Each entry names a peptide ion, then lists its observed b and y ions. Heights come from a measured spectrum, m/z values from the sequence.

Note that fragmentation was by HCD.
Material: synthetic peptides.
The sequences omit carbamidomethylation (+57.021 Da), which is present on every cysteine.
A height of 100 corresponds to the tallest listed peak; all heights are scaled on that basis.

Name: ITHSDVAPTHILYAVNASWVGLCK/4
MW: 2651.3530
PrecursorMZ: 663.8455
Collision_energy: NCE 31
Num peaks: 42
147.113 6 y1
215.139 3 b2
288.662 3 y5++
307.143 32 y2
352.198 8 b3
381.702 5 y6++
420.228 9 y3
425.218 4 y7++
439.230 3 b4
460.737 1 y8++
477.249 92 y4
507.268 2 b14+++
517.758 2 y9++
530.265 23 b10++
554.257 6 b5
576.317 71 y5
578.305 6 b16+++
586.807 29 b11++
601.984 3 b17+++
630.995 2 b18+++
643.349 42 b12++
653.325 13 b6
724.362 11 b7
724.880 45 b13++
740.884 1 y13++
760.399 100 b14++
762.397 44 y6
797.427 2 y14++
809.933 28 b15++
821.415 2 b8
849.429 36 y7
866.954 21 b16++
902.473 14 b17++
920.466 10 y8
922.463 4 b9
945.989 7 b18++
1034.509 10 y9
1059.522 2 b10
1172.606 2 b11
1173.616 1 b22++
1285.690 3 b12
1519.790 1 b14

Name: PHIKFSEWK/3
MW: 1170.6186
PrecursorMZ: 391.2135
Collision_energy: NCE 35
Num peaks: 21
147.113 24 y1
235.119 100 b2
238.653 2 b4++
312.187 3 b5++
333.192 54 y2
348.203 14 b3
355.703 1 b6++
412.719 5 y6++
420.224 1 b7++
462.235 6 y3
469.261 3 y7++
476.298 3 b4
513.264 1 b8++
537.790 14 y8++
549.267 28 y4
623.366 1 b5
696.335 20 y5
710.398 1 b6
824.430 16 y6
839.441 1 b7
937.514 4 y7

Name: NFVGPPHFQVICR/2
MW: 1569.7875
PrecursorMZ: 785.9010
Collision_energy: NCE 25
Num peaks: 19
175.119 27 y1
262.119 32 b2
361.187 25 b3
418.208 5 b4
480.248 13 y7++
528.774 5 y8++
547.302 5 y4
577.300 96 y9++
605.811 100 y10++
655.345 63 y11++
675.361 5 y5
728.880 14 y12++
749.373 5 b7
822.429 14 y6
959.488 7 y7
1056.541 17 y8
1153.594 45 y9
1210.615 68 y10
1309.683 14 y11

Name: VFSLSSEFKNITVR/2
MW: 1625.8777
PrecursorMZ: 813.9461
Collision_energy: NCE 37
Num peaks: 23
175.119 29 y1
247.144 57 b2
274.187 5 y2
334.176 47 b3
375.235 18 y3
439.266 4 y7++
447.260 1 b4
488.319 10 y4
547.304 10 y9++
590.820 23 y10++
602.362 37 y5
647.362 8 y11++
690.878 17 y12++
730.457 30 y6
764.412 8 y13++
877.525 56 y7
1006.568 30 y8
1093.600 57 y9
1139.573 2 b10
1180.632 100 y10
1293.716 19 y11
1380.748 45 y12
1527.817 1 y13

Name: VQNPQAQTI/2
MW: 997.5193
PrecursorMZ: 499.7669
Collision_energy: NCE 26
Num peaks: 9
132.102 62 y1
228.134 87 b2
233.150 100 y2
342.177 51 b3
567.289 18 b5
638.326 27 b6
657.357 25 y6
766.384 37 b7
867.432 20 b8

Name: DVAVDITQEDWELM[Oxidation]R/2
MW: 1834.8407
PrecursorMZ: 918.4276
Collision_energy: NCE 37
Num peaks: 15
175.119 15 y1
215.103 100 b2
286.140 98 b3
322.154 5 y2
385.208 7 b4
435.238 6 y3
500.235 5 b5
564.281 6 y4
750.360 11 y5
865.387 6 y6
994.430 7 y7
1122.488 7 y8
1223.536 9 y9
1336.620 2 y10
1451.647 5 y11

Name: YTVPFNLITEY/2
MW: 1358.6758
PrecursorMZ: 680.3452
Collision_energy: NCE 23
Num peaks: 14
182.081 100 y1
265.118 18 b2
311.124 38 y2
364.187 10 b3
412.171 85 y3
525.255 26 y4
638.340 10 y5
722.351 14 b6
752.383 7 y6
835.435 30 b7
948.519 26 b8
996.504 62 y8
1049.567 18 b9
1178.609 19 b10

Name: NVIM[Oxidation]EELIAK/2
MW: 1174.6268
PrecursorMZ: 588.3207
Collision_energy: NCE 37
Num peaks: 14
147.113 33 y1
214.119 100 b2
218.150 54 y2
327.203 17 b3
331.234 34 y3
425.223 2 y7++
444.318 26 y4
474.238 2 b4
481.765 8 y8++
573.361 20 y5
702.403 43 y6
732.323 2 b6
849.439 49 y7
962.523 30 y8